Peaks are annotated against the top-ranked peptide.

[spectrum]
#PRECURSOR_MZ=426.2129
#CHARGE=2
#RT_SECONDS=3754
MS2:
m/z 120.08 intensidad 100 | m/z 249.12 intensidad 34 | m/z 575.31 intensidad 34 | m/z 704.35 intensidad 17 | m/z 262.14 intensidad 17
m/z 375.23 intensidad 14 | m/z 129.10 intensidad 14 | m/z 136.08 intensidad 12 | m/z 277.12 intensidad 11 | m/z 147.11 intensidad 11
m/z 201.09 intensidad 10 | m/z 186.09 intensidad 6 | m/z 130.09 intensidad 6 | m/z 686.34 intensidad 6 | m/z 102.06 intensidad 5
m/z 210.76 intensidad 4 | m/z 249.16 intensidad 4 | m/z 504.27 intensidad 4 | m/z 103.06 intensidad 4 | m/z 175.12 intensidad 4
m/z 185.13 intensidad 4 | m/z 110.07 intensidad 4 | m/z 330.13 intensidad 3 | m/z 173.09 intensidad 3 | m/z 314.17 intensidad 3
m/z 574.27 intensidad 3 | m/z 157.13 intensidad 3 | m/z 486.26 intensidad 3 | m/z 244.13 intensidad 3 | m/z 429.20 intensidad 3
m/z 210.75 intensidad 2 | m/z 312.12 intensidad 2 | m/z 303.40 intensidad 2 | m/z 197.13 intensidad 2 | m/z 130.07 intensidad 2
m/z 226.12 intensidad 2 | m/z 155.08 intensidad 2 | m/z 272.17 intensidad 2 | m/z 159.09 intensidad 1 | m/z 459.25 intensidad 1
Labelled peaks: 147.11 is y1 +K, 262.14 is y2 +D, 375.23 is y3 +L, 504.27 is y4 +E, 575.31 is y5 +A, 704.35 is y6 +E, 277.12 is b2 +FE, 129.10 is y1-H2O, 130.09 is y1-NH3, 244.13 is y2-H2O, 486.26 is y4-H2O, 686.34 is y6-H2O, 249.12 is a2, 173.09 is int. EA-CO, 201.09 is int. EA, 312.12 is int. EAE-H2O, 314.17 is int. AEL, 330.13 is int. EAE, 429.20 is int. AELD, 102.06 is immonium E, 120.08 is immonium F
Top candidate: FEAELDK
Confidence in the match: 0.99
Modified residues: none
Molecular formula: C38H58N8O14
Precursor mass error: +4.7 ppm
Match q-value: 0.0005
Species: Drosophila melanogaster
Order not fixed by the main ion series: none

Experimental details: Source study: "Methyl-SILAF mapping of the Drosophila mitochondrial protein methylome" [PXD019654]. This one is from Drosophila melanogaster. Protease used: trypsin. Fragmentation mode: HCD.